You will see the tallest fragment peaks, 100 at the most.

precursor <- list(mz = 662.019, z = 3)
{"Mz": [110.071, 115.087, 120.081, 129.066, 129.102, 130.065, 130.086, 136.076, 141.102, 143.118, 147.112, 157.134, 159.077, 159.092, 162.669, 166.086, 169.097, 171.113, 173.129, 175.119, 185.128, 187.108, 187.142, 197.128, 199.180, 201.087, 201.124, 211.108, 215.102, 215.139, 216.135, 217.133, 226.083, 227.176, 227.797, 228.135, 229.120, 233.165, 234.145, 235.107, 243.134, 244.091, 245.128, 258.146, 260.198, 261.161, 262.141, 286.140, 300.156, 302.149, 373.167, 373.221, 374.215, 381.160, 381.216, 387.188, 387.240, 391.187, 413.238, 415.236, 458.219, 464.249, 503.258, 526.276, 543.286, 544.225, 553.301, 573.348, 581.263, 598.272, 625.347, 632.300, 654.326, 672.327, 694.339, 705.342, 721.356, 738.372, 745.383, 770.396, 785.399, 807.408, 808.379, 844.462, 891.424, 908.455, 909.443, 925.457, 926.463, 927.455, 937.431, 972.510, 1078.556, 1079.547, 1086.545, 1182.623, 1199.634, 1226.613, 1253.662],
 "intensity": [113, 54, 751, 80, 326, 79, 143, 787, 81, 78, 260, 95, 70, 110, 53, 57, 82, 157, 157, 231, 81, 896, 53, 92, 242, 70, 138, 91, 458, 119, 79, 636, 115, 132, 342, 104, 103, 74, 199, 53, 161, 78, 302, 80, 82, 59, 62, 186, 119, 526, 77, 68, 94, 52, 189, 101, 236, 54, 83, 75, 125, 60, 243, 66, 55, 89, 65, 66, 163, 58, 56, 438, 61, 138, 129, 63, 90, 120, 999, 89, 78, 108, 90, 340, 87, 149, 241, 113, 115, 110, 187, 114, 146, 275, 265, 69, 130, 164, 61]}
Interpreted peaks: {"175.119": "y1 +R", "374.215": "y3 +QA", "503.258": "y4 +E", "632.300": "y5 +E", "745.383": "y6 +L", "844.462": "y7 +V", "972.510": "y8 +Q", "1086.545": "y9 +N", "1199.634": "y10 +I", "215.102": "b2 +DV", "286.140": "b3 +A", "373.167": "b4 +S", "672.327": "b7 +GLE", "785.399": "b8 +I", "1182.623": "y10-NH3", "187.108": "a2", "258.146": "a3", "300.156": "int GLE", "387.188": "int SGLE", "413.238": "int GLEI"}
Suggested sequence: DVASGLEIINQVLEEQAR
Estimated confidence: confident, 99%
Alternative assignments: none
PTMs: none; Intensity explained: 31%; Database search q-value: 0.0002; Protein match: Regulator of telomere elongation helicase 1 (Rtel1, Q0VGM9); Organism: Mus musculus; Residues whose order the peaks leave open: D1-V2, G5-E7, Q16-A17

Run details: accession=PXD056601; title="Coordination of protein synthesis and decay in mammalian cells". Source organism: Mus musculus. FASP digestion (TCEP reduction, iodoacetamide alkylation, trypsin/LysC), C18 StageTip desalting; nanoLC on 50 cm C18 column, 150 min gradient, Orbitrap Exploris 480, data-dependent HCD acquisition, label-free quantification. Digested with trypsin. The spectra come from Orbitrap Exploris 480, and fragmentation was by HCD.